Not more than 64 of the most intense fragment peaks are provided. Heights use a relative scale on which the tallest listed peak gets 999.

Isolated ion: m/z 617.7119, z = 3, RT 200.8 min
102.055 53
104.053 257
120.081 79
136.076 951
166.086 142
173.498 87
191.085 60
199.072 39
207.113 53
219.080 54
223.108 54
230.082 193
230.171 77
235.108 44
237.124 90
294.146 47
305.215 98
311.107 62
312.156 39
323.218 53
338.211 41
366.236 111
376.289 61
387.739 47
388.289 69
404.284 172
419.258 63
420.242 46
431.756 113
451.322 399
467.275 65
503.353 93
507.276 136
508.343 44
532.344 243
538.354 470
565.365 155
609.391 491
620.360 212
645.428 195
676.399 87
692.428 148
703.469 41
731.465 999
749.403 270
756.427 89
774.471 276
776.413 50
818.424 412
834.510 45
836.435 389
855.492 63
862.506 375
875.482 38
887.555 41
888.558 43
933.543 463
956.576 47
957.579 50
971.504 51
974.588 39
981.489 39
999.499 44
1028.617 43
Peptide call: DNSK[+304.2071]LAPALSVK[+304.2071]
Posterior probability: 25%
Lower-ranked matches: [+304.2071]-NILLSENNVVK[+304.2071], 15%
The fragments do not clearly separate these candidates.
Neutral mass: 1850.114 Da
Explained peaks, taking the likeliest candidate: 451.32 [y1], 230.08 [b2], 862.51 [b5], 431.76 [b5 2+], 933.54 [b6], 467.28 [b6 2+], 834.51 [a5], 305.22 [tag ion]

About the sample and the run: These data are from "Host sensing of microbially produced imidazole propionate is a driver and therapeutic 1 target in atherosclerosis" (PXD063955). In terms of species, the sample is from Mus musculus. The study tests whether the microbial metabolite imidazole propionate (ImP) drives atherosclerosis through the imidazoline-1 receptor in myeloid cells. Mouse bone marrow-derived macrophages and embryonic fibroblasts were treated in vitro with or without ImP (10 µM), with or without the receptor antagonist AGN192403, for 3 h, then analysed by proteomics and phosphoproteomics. Cells lysed in 2% SDS/TCEP buffer with protease and phosphatase inhibitors, boiled, clarified; protein digested and analysed by LC-MS/MS on an Orbitrap Fusion, likely isobaric-labelled multiplexes with peptide fractions. Digestion was done with trypsin. Fragmentation by HCD; spectra measured on Orbitrap Fusion.